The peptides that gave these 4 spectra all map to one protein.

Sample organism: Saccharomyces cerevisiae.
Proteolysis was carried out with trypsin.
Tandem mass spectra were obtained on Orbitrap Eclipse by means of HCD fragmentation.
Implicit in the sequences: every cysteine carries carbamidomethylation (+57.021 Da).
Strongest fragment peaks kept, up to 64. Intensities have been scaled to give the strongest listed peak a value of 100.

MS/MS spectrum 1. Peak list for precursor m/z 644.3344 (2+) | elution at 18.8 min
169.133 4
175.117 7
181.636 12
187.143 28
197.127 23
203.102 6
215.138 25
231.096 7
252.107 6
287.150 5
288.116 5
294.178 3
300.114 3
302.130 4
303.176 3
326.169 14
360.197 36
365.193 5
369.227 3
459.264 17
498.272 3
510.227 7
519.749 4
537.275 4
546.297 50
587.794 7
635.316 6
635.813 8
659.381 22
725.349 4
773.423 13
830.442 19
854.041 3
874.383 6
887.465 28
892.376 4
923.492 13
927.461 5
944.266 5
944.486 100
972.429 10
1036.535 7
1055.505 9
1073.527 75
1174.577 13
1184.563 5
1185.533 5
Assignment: LTEGGGNLSVGQR
Match confidence: 99%
Ions assigned:
175.12  y1
187.14  a2
197.13  b2-18
203.10  internal TE-28
215.14  b2
231.10  internal TE
288.12  internal TEG
303.18  y2
326.17  b3-18
360.20  y3
459.26  y4
546.30  y5
587.79  y12(2+)
635.81  prec-17(2+)
659.38  y6
725.35  b8-17
773.42  y7
830.44  y8
887.47  y9
927.46  y10-17
944.49  y10
1073.53  y11
1174.58  y12

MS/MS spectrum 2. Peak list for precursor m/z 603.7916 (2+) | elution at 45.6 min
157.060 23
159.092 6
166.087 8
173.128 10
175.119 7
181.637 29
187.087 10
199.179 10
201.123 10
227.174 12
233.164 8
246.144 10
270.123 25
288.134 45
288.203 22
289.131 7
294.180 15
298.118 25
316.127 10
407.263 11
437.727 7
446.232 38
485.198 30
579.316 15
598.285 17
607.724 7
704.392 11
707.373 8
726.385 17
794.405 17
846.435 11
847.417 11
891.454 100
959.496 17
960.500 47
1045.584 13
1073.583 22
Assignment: EWPSQGDIKF
Match confidence: 99%
Ions assigned:
159.09  imm. W
166.09  y1
288.13  a2
294.18  y2
298.12  b2-18
316.13  b2
407.26  y3
437.73  y8-17(2+)
446.23  y8(2+)
485.20  internal PSQGD
579.32  y5
598.29  internal PSQGDI
707.37  y6
794.41  y7
891.45  y8

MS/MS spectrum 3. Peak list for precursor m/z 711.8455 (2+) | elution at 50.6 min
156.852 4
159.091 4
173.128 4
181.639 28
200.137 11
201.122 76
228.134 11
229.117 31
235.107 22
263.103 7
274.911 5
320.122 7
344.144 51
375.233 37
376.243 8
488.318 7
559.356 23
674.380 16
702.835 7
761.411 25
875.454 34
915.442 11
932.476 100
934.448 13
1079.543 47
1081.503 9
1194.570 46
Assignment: DLDFGNSDAISLR
Match confidence: 99%
Ions assigned:
201.12  a2
229.12  b2
235.11  internal DF-28
263.10  internal DF
320.12  internal DFG
344.14  b3
375.23  y3
488.32  y4
559.36  y5
674.38  y6
702.84  prec-18(2+)
761.41  y7
875.45  y8
915.44  y9-17
932.48  y9
1079.54  y10
1194.57  y11

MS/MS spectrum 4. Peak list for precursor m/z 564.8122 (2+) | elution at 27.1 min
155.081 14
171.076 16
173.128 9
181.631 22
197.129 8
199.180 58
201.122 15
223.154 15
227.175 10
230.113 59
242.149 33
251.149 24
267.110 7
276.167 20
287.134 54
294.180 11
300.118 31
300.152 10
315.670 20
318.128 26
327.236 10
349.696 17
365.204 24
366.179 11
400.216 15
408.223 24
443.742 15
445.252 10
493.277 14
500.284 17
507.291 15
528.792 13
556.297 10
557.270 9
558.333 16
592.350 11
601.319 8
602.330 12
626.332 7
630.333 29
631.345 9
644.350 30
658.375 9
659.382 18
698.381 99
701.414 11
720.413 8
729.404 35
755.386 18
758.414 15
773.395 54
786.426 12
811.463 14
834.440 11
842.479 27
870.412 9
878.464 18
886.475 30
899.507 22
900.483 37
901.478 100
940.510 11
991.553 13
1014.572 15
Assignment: HLIEHVLGPN
Match confidence: 90%
Ions assigned:
223.15  a2
230.11  y2
251.15  b2
287.13  y3
315.67  b5(2+)
365.20  b6(2+)
366.18  internal EHV
400.22  y4
493.28  b4
556.30  prec-17(2+)
630.33  b5
729.40  b6
842.48  b7
878.46  y8
899.51  b8
991.55  y9

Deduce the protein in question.
Metal resistance protein YCF1 (YCF1, P39109).